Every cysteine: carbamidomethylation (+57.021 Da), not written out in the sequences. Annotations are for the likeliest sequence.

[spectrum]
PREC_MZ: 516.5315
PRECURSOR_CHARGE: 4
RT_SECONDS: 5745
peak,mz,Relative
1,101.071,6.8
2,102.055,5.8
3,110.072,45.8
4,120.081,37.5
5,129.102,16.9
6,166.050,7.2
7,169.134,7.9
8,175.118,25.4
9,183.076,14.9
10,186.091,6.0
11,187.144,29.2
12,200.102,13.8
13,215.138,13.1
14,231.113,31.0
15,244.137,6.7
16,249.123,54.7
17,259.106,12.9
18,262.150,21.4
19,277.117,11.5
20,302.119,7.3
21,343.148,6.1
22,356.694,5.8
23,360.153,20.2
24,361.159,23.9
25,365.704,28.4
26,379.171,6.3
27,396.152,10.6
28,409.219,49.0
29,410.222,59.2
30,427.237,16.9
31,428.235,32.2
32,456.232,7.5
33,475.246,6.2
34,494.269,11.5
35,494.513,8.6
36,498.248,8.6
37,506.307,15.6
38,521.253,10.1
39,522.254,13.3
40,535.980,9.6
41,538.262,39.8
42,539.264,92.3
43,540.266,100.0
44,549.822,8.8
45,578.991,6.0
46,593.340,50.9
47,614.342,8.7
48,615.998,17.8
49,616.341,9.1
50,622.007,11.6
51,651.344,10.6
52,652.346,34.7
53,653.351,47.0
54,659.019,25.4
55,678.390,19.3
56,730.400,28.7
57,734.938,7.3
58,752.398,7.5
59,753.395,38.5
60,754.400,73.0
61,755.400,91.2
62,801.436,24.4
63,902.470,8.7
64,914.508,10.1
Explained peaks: y1 +R (175.118), y4 +FLA (506.307), y5 +S (593.340), y6 +H (730.400), y6++ (365.704), y6+++ (244.137), y7 +A (801.436), y8 +L (914.508), y10++ +AL (549.822), y11++ +E (614.342), y12++ +K (678.390), y13++ +I (734.938), y14+++ +H (535.980), y15+++ +E (578.991), y16+++ +E (622.007), b2 +AQ (200.102), y6-H2O++ (356.694), b2-NH3 (183.076), int(EEH) (396.152), int(LAHS) (409.219), Imm-Q (101.071), Imm-E (102.055), Imm-H (110.072), Imm-F (120.081)
Proposed sequence: AQEEHIKEALLAHSFLAR (prob. 0.99)
Chemical formula: C92H147N27O27
Monoisotopic mass: 2062.0960 Da
Mass error: +0.4 ppm
Bonds covered: 13 of 17
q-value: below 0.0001
Protein: Transmembrane protein 143 (Tmem143, Q8VD26)
Measured neutral mass: 2062.097 Da
Order not shown by the fragments: A1-Q2, A9-L10, F15-A17

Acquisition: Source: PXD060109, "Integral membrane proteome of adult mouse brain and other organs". The sample was prepared from Mus musculus. Sample conditions: genotype: wild type; material: heart; extract: integral membrane fraction (carbonate-extracted); time: adult. The enzyme used for digestion was trypsin.